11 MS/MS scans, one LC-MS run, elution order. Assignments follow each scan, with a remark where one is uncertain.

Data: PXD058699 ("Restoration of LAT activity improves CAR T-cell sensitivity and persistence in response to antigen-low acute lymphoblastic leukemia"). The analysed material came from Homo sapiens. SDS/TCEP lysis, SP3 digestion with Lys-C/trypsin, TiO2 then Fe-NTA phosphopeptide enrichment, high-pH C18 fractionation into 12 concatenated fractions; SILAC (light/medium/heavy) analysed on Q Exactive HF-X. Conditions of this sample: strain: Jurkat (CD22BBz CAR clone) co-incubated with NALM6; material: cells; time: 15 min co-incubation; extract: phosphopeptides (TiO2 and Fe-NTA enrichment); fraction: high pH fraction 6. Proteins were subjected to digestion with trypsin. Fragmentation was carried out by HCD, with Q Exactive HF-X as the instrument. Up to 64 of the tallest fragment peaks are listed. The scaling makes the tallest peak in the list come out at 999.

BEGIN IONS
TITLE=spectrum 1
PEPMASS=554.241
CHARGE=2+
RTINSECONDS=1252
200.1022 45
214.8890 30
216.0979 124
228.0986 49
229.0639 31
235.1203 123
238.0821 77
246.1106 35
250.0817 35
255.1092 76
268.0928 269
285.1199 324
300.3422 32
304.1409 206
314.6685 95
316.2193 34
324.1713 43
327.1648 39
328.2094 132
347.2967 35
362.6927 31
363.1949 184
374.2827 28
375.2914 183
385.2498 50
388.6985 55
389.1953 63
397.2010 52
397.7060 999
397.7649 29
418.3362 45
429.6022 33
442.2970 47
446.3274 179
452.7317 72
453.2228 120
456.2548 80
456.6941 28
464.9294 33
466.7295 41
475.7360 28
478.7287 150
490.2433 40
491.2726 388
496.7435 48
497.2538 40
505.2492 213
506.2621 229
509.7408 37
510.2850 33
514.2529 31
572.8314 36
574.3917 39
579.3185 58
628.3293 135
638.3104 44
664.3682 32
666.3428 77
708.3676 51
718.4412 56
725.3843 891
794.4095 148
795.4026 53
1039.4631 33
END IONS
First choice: SQS[+79.9663]PHYFR[+6.0201] (0.99)
Matched peaks:
216.0979 → b2
235.1203 → int PH
285.1199 → b3-H3PO4
314.6685 → y4++
328.2094 → y2
363.1949 → y5++
397.7060 → y6-H3PO4++
491.2726 → y3
505.2492 → precursor-H3PO4++
628.3293 → y4
725.3843 → y5
794.4095 → y6-H3PO4

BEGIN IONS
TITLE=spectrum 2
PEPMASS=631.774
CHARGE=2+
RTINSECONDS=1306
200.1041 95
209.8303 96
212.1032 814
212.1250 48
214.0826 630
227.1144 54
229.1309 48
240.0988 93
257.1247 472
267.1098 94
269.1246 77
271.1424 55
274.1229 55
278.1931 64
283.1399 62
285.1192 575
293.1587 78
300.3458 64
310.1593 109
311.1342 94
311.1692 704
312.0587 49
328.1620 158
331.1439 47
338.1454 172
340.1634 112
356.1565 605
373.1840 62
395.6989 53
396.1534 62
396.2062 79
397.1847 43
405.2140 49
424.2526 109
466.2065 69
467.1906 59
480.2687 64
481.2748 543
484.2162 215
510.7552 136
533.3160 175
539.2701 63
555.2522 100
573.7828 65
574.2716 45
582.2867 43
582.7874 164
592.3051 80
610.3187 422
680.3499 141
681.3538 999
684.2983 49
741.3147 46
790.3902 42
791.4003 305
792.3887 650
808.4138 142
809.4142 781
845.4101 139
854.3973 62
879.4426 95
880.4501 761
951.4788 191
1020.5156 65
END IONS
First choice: SGS[+79.9663]AAQAEGLC[+57.0215]K[+4.0251] (0.98)
Matched peaks:
200.1041 → int AQ
214.0826 → b3-H3PO4
271.1424 → int AAQ
274.1229 → int LC[+57.0215]
285.1192 → b4-H3PO4
293.1587 → y2-H2O
311.1692 → y2
312.0587 → b3
331.1439 → int GLC[+57.0215]
356.1565 → b5-H3PO4
396.2062 → y7-H2O++
405.2140 → y7++
424.2526 → y3
481.2748 → y4
484.2162 → b6-H3PO4
510.7552 → y10-H3PO4++
539.2701 → y11-H3PO4++
555.2522 → b7-H3PO4
582.7874 → precursor-H3PO4++
592.3051 → y5-H2O
610.3187 → y5
681.3538 → y6
684.2983 → b8-H3PO4
741.3147 → b9-H3PO4
791.4003 → y7-H2O
792.3887 → y7-NH3
809.4142 → y7
854.3973 → b10-H3PO4
880.4501 → y8
951.4788 → y9
1020.5156 → y10-H3PO4

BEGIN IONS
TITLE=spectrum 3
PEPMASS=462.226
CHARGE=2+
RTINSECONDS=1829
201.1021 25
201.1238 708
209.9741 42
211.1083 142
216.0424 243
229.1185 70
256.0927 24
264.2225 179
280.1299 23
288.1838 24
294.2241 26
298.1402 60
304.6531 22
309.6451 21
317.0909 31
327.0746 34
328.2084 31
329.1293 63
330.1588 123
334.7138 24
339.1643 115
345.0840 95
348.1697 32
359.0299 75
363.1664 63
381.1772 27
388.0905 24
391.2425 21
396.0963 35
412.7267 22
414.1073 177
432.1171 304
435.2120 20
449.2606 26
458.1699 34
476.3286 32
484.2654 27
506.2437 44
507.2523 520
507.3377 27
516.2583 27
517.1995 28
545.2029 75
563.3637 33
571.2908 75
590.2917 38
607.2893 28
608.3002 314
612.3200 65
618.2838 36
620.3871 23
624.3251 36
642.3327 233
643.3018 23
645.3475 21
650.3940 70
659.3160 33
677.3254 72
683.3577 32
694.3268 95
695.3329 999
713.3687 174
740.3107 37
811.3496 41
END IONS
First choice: EVSTY[+79.9663]IK[+4.0251] (0.95)
Matched peaks:
201.1238 → a2
211.1083 → b2-H2O
216.0424 → imm Y(ph)
229.1185 → b2
264.2225 → y2
298.1402 → b3-H2O
304.6531 → y4++
317.0909 → int TY[+79.9663]-CO
327.0746 → int TY[+79.9663]-H2O
339.1643 → y5-H2O++
345.0840 → int TY[+79.9663]
348.1697 → y5++
414.1073 → int STY[+79.9663]-H2O
432.1171 → int STY[+79.9663]
458.1699 → int TY[+79.9663]I
507.2523 → y3
545.2029 → int STY[+79.9663]I
590.2917 → y4-H2O
608.3002 → y4
677.3254 → y5-H2O
695.3329 → y5

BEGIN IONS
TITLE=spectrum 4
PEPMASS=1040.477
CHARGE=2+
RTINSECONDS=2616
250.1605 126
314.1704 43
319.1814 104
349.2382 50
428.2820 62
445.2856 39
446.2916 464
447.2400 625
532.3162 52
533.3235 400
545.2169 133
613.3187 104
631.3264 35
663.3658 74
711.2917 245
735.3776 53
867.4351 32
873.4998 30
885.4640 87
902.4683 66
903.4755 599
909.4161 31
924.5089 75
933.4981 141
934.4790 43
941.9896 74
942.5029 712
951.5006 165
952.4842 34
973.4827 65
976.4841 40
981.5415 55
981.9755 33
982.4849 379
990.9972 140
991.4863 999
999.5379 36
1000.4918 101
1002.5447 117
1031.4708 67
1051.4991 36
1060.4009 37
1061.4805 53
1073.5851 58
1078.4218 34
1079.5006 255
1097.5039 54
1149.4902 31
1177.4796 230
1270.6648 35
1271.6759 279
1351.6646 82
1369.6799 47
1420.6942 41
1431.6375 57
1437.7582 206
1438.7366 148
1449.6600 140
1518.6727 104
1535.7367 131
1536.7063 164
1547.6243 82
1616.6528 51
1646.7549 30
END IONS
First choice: R[+6.0201]SS[+79.9663]QPS[+79.9663]PTAVPASDSPPTK[+4.0251] (0.70); R[+6.0201]S[+79.9663]SQPS[+79.9663]PTAVPASDSPPTK[+4.0251] (0.30)
Positional isomers that this scan does not fully resolve.
Matched peaks (first sequence):
250.1605 → b2
319.1814 → b3-H3PO4
349.2382 → y3
428.2820 → y4-H2O
446.2916 → y4
447.2400 → b4-H3PO4
533.3235 → y5
545.2169 → b4
631.3264 → y6-NH3
711.2917 → b6-H3PO4
735.3776 → y7
885.4640 → y9-H2O
903.4755 → y9
991.4863 → precursor-H3PO4++
1002.5447 → y10
1031.4708 → precursor-H2O++
1060.4009 → b9-H2O
1073.5851 → y11
1078.4218 → b9
1079.5006 → b10-H3PO4
1177.4796 → b10
1271.6759 → y13
1437.7582 → y15-H3PO4
1449.6600 → b14-H3PO4
1535.7367 → y15
1536.7063 → b15-H3PO4
1547.6243 → b14
1616.6528 → b15-H2O
1646.7549 → y16-NH3

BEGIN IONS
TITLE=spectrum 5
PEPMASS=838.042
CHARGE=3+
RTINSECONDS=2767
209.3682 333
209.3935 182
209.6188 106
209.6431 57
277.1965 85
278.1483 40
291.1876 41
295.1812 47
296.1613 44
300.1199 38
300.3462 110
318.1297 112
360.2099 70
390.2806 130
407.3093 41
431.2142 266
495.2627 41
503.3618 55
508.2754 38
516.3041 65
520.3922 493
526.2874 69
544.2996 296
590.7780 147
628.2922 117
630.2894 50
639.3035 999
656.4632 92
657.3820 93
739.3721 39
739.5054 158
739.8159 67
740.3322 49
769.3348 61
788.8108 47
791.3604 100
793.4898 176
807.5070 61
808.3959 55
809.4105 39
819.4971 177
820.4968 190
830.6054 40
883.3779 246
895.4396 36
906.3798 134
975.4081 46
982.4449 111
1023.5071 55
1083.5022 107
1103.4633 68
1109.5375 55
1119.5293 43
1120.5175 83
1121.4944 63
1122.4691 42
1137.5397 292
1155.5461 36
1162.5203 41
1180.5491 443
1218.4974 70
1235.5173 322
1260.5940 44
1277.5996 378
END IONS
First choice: R[+6.0201]QS[+79.9663]GLYDSQNPPTVNNC[+57.0215]AQDR[+6.0201] (0.99)
Matched peaks:
278.1483 → int PPT-H2O
291.1876 → b2
296.1613 → int PPT
360.2099 → b3-H3PO4
495.2627 → y4
590.7780 → y10++
628.2922 → b5
639.3035 → y11++
769.3348 → y6
791.3604 → b6
883.3779 → y7
895.4396 → b8-H3PO4
906.3798 → b7
975.4081 → b8-H2O
982.4449 → y8
1083.5022 → y9
1103.4633 → b9-H2O
1137.5397 → b10-H3PO4
1180.5491 → y10
1218.4974 → b10-NH3
1235.5173 → b10
1277.5996 → y11

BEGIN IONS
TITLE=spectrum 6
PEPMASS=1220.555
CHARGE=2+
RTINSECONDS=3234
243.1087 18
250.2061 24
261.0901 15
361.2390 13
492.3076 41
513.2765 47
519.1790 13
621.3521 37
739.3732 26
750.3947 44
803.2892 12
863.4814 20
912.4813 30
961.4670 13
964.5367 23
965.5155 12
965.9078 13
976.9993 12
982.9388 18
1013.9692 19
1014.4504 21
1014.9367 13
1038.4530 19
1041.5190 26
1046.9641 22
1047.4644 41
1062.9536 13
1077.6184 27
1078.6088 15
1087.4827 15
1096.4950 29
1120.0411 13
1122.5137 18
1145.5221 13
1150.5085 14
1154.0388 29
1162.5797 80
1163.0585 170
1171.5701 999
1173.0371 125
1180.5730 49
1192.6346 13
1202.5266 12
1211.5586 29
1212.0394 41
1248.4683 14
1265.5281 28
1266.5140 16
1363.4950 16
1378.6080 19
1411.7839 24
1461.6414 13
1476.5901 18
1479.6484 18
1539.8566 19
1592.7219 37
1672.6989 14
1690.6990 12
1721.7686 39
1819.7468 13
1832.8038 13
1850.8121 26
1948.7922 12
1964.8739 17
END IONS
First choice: MEEESQS[+79.9663]QGR[+6.0201]DLTLEENQVK[+4.0251] (0.55); MEEES[+79.9663]QSQGR[+6.0201]DLTLEENQVK[+4.0251] (0.45)
Positional isomers that this scan does not fully resolve.
Matched peaks (first sequence):
243.1087 → int NQ
250.2061 → y2
261.0901 → b2
361.2390 → y3-NH3
492.3076 → y4
519.1790 → b4
621.3521 → y5
750.3947 → y6
803.2892 → b7-H3PO4
863.4814 → y7
912.4813 → y16-H3PO4++
961.4670 → y16++
964.5367 → y8
965.9078 → b16-H2O++
976.9993 → y17-H3PO4++
982.9388 → b17-H3PO4++
1041.5190 → y18-H3PO4++
1046.9641 → b18-H3PO4++
1047.4644 → b18-H3PO4++ 13C
1077.6184 → y9
1096.4950 → b19-H3PO4++
1150.5085 → b10-H3PO4
1171.5701 → precursor-H3PO4++
1192.6346 → y10
1211.5586 → precursor-H2O++
1212.0394 → precursor-NH3++
1248.4683 → b10
1265.5281 → b11-H3PO4
1363.4950 → b11
1378.6080 → b12-H3PO4
1411.7839 → y12
1476.5901 → b12
1479.6484 → b13-H3PO4
1539.8566 → y13
1592.7219 → b14-H3PO4
1672.6989 → b14-H2O
1690.6990 → b14
1721.7686 → b15-H3PO4
1819.7468 → b15
1850.8121 → b16-H3PO4
1948.7922 → b16
1964.8739 → b17-H3PO4

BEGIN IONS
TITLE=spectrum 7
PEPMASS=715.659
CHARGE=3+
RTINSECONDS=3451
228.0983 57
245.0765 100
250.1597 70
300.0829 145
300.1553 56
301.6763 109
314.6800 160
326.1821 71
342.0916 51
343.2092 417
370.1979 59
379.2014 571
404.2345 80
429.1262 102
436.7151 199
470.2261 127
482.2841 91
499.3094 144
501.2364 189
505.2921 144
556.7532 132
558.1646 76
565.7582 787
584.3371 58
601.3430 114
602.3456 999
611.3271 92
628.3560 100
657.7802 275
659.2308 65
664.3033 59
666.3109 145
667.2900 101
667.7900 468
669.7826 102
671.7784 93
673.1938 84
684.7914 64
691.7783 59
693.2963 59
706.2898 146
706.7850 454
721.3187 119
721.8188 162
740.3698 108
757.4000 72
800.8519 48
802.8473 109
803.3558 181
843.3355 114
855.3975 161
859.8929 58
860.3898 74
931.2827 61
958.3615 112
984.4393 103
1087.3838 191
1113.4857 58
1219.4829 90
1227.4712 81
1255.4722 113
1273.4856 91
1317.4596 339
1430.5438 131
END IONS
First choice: AR[+6.0201]TS[+79.9663]PDEDEDDLLPPEQK[+4.0251] (0.80); AR[+6.0201]T[+79.9663]SPDEDEDDLLPPEQK[+4.0251] (0.10)
Positional isomers that this scan does not fully resolve.
Matched peaks (first sequence):
301.6763 → y5++
404.2345 → b4-H3PO4
505.2921 → y4
584.3371 → y5-H2O
602.3456 → y5
659.2308 → b11++
843.3355 → b7
860.3898 → b8-H3PO4
958.3615 → b8
1219.4829 → b11-H3PO4
1317.4596 → b11
1430.5438 → b12

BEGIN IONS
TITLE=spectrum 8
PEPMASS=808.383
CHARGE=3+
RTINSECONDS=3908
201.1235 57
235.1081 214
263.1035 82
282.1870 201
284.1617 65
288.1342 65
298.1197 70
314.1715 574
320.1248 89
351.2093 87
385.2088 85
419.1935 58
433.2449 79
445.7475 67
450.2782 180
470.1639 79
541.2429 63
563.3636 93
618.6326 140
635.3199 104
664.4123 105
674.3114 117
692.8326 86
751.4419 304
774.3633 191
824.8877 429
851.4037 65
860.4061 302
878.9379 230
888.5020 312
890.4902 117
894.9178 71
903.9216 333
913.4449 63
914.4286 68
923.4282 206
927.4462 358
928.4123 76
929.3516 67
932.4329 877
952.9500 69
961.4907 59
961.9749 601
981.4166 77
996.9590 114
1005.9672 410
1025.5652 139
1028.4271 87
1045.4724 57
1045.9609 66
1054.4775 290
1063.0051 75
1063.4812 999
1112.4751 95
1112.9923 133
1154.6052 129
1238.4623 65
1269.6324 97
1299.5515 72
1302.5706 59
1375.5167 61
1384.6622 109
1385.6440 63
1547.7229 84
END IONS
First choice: LSTTPS[+79.9663]PTSSLHEDGVEDFR[+6.0201]R[+6.0201] (0.90)
Matched peaks:
201.1235 → b2
284.1617 → b3-H2O
385.2088 → b4-H2O
445.7475 → y7++
878.9379 → y15++
890.4902 → y7
913.4449 → y16-H3PO4++
961.9749 → y17-H3PO4++
1063.0051 → y19-H3PO4++
1112.9923 → b20-H2O++

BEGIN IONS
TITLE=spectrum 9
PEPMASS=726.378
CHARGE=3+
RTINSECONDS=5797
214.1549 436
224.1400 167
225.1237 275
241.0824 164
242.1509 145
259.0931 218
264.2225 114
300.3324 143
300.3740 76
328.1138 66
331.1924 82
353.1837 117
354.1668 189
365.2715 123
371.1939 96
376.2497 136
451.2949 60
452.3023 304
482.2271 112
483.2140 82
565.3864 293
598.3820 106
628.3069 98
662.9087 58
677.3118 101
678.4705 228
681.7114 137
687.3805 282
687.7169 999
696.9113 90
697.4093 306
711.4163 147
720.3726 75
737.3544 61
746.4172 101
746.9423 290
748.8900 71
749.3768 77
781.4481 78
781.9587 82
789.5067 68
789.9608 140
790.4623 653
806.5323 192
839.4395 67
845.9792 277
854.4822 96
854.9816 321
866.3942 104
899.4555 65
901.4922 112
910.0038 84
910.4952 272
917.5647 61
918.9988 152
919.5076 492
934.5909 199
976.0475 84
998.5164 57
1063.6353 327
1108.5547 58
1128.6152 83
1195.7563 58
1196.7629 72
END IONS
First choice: QLEESVS[+79.9663]EK[+4.0251]EQQLLSTLK[+4.0251] (0.95)
Matched peaks:
214.1549 → a2
224.1400 → b2-H2O
225.1237 → b2-NH3
241.0824 → int EE-H2O
242.1509 → b2
259.0931 → int EE
264.2225 → y2
353.1837 → b3-H2O
354.1668 → b3-NH3
365.2715 → y3
371.1939 → b3
452.3023 → y4
482.2271 → b4-H2O
483.2140 → b4-NH3
565.3864 → y5
598.3820 → y10++
662.9087 → y11++
678.4705 → y6
697.4093 → y12-H3PO4++
720.3726 → precursor-H2O+++
746.9423 → y13-H3PO4++
789.5067 → y7-NH3
790.4623 → y14-H3PO4++
806.5323 → y7
854.9816 → y15-H3PO4++
917.5647 → y8-NH3
919.5076 → y16-H3PO4++
934.5909 → y8
976.0475 → y17-H3PO4++
1063.6353 → y9
1195.7563 → y10
1196.7629 → y10 13C

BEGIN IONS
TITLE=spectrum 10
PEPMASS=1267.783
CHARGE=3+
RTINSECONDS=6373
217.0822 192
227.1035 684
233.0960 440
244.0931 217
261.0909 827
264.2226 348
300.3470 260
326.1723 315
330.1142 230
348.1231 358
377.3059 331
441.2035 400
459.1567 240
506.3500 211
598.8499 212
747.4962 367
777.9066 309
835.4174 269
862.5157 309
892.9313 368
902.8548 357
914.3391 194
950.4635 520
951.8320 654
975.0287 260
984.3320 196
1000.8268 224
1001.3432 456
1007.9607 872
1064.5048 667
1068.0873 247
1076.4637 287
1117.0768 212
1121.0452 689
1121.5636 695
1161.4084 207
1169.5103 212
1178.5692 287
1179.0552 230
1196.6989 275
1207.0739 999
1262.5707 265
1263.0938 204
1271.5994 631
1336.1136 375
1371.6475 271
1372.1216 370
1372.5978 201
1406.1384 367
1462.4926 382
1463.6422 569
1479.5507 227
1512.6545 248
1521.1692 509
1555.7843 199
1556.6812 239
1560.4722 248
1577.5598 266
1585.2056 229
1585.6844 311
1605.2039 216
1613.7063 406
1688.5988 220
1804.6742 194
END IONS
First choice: FSEMMNNM[+15.9949]GGDEDVDLPEVDGADDDS[+79.9663]QDS[+79.9663]DDEK[+4.0251] (0.20); FSEM[+15.9949]MNNMGGDEDVDLPEVDGADDDS[+79.9663]QDS[+79.9663]DDEK[+4.0251] (0.20); FSEMM[+15.9949]NNMGGDEDVDLPEVDGADDDS[+79.9663]QDS[+79.9663]DDEK[+4.0251] (0.20)
Positional isomers that this scan does not fully resolve.
Matched peaks (first sequence):
330.1142 → y5-H2O++
951.8320 → y17-H3PO4++
984.3320 → b8-NH3
1000.8268 → y17++
1001.3432 → b8
1462.4926 → y13-H3PO4
1560.4722 → y13
1688.5988 → b15

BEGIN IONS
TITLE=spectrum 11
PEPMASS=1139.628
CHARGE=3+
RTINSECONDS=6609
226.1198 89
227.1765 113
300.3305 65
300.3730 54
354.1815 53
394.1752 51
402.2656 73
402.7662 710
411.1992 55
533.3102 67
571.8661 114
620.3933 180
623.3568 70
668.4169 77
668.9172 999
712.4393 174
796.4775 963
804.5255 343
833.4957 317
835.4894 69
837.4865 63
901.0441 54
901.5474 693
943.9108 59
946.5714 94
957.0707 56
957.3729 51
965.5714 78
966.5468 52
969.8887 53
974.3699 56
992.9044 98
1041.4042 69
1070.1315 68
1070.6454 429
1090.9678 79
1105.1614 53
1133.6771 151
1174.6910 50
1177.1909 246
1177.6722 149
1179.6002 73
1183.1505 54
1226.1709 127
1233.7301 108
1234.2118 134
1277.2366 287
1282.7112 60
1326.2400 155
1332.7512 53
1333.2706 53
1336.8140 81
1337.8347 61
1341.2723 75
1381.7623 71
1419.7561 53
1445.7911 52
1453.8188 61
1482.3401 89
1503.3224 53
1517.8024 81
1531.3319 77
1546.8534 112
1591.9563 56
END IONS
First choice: ILEGPQQSLSGS[+79.9663]PLQPIPASPPPQIPPGLR[+6.0201]PR[+6.0201] (0.98)
Matched peaks:
226.1198 → int PQ
227.1765 → b2
402.7662 → y7++
411.1992 → int GPQQ
533.3102 → int PPPQI
571.8661 → y10++
620.3933 → y11++
668.9172 → y12++
712.4393 → y13++
796.4775 → y15++
804.5255 → y7
901.5474 → y17++
957.0707 → y18-NH3++
965.5714 → y18++
1070.6454 → y20++
1105.1614 → y21-H3PO4++
1133.6771 → y22-H3PO4++
1177.1909 → y23-H3PO4++
1179.6002 → b12-H3PO4
1226.1709 → y23++
1233.7301 → y24-H3PO4++
1277.2366 → y25-H3PO4++
1282.7112 → y24++
1326.2400 → y25++
1336.8140 → y12
1341.2723 → y26-H3PO4++
1381.7623 → y26-NH3++
1445.7911 → y27-NH3++
1453.8188 → y28-H3PO4++
1482.3401 → y29-H3PO4++
1517.8024 → b15-H3PO4
1531.3319 → y29++
1546.8534 → y30-H3PO4++
1591.9563 → y15